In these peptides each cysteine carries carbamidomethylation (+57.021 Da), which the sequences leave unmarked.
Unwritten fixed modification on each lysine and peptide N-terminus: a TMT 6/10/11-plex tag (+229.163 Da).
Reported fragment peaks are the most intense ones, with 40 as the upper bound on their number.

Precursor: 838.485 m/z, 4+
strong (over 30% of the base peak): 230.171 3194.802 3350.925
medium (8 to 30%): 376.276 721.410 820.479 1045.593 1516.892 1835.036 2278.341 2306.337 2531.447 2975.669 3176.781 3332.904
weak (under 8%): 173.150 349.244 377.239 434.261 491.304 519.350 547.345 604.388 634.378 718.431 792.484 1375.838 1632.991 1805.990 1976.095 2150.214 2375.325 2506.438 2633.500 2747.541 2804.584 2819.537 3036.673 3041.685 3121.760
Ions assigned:
230.171	whole tag
349.244	a(1)
376.276	y(1)
377.239	b(1)
434.261	b(2)
491.304	y(2)
519.350	a(3)
547.345	b(3)
604.388	y(3)
634.378	b(4)
718.431	y(4)
721.410	b(5)
792.484	a(6)
820.479	b(6)
1045.593	y(7)
1375.838	b(9)
1516.892	y(9)
1805.990	y(12)
1835.036	b(14)
1976.095	y(14)
2278.341	a(16)
2306.337	b(16)
2531.447	y(17)
2633.500	b(19)
2747.541	b(20)
2804.584	y(20)
2975.669	b(22)
3350.925	parent
Ranked matches:
1. FGISSVPTKGLSSDNKPMVNLDK: 99%
PTMs: only the fixed ones
Intensity explained: 77%
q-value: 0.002
Organism: Homo sapiens
Observed mass: 3349.911 Da

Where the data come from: The sample originates from Homo sapiens. Conditions of this sample: strain: iPSC line with NKX2-1 GFP and SFTPC tdTomato reporters; material: iPSC-derived alveolar epithelial type 2 cells; genotype: doxycycline-inducible KRAS G12D in AAVS1; extract: whole proteome; tmt mix: doxycycline vs vehicle. Proteins were subjected to digestion with trypsin. The measurements were made on Q Exactive HF-X. Where isotope peaks gave a fragment's charge, it was converted to its singly charged m/z.